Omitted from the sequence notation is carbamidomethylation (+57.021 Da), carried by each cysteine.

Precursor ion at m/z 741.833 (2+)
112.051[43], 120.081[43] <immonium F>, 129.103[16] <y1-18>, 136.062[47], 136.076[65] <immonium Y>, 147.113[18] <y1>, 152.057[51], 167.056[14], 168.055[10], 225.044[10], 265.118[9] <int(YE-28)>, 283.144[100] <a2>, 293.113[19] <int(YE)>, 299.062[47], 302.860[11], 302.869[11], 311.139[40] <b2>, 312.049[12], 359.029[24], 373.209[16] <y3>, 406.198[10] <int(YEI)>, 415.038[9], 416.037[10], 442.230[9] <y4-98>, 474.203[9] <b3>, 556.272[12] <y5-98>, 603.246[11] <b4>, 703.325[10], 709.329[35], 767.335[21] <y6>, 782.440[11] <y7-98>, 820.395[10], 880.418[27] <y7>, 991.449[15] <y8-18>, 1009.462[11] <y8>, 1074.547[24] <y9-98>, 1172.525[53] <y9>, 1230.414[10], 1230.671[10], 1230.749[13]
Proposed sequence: FYYEILNS[Phospho]PEK (prob. 0.99)
PTMs: phosphorylation on S8; Molecular formula: C67H96N13O23P; Calculated monoisotopic mass: 1481.6480 Da; Matched intensity: 58%; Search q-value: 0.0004; Specificity: one end was not made by the enzyme; Order not shown by the fragments: F1-Y2, L6-S8, P9-E10

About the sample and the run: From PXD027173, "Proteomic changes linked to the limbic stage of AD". The biological source of the sample is Homo sapiens. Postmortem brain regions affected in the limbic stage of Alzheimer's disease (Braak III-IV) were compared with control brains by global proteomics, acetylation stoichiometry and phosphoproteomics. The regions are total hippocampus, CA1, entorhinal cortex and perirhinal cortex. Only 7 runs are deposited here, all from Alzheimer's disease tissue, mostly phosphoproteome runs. Recorded for this sample: material: brain tissue, entorhinal cortex; clinical group: Alzheimer's disease (Braak stage III-IV); extract: Fe(III)-IMAC phosphopeptide enrichment. Peptides were generated by digestion with trypsin. Setup: Q Exactive HF, HCD.